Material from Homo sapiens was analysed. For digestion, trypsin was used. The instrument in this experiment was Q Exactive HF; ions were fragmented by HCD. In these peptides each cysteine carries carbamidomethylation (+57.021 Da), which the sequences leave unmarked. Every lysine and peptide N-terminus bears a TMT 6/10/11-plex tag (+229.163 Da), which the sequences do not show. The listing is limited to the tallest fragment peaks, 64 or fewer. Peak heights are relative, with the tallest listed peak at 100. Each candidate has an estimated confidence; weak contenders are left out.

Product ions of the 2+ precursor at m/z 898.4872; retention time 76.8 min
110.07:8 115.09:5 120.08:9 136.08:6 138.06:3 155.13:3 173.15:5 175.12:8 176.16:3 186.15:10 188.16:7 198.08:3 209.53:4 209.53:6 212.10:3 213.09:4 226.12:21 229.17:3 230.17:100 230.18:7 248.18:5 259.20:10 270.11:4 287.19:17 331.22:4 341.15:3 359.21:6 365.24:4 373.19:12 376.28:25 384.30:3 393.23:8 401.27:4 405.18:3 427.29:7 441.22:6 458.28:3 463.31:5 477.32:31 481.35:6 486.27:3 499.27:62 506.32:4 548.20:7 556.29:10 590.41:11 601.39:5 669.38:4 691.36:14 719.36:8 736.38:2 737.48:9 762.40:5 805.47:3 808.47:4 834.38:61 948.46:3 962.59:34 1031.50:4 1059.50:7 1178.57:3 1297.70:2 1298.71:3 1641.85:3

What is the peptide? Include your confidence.
GPDGYDPQFITK
Conf.: 0.99

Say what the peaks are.
120.08 = immonium F | 136.08 = immonium Y | 213.09 = PD internal | 226.12 = PQ internal | 230.17 = tag ion | 259.20 = a1 | 270.11 = PDG internal | 287.19 = b1 | 341.15 = DPQ internal | 373.19 = PQF internal | 376.28 = y1 | 477.32 = y2 | 486.27 = PQFI internal | 499.27 = b3 | 548.20 = PDGYD internal | 556.29 = b4 | 590.41 = y3 | 691.36 = a5 | 719.36 = b5 | 737.48 = y4 | 834.38 = b6 | 962.59 = y6 | 1031.50 = a8 | 1059.50 = b8 | 1297.70 = y9 | 1298.71 = y9 M+1

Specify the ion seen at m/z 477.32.
m/z 477.32 is identified as y2, representing the last 2 residues (TK), charge 1+.

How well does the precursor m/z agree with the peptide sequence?
The calculated m/z equals 898.4852; accordingly, the error equals +2.3 ppm.